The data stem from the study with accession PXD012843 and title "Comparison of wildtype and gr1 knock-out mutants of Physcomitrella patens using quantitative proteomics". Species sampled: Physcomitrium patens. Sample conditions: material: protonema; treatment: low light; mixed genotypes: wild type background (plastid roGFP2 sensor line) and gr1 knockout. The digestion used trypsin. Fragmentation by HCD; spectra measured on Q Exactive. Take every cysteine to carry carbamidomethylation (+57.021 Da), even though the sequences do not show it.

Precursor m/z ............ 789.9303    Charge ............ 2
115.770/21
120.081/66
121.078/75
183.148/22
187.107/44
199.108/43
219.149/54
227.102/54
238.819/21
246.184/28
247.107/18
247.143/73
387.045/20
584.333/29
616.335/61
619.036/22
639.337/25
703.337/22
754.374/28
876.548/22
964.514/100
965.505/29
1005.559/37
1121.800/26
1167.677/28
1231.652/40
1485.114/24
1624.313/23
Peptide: VFTPEEISAM(+15.99)VLVK
Est. probability: 90%
Next best: n/a
Elemental formula: C72H119N15O22S; Intensity explained: 39%; Bonds covered: 5 of 13; From protein: Uncharacterized protein (LOC112288048, A9T7Y9); Residues: 141-154
Assigned peaks:
y2	246.184
y9	1005.559
y11	1231.652
y11^2	616.335
b2	247.143
b6	703.337
y11-CH4SO^2	584.333
a2	219.149
F immonium	120.081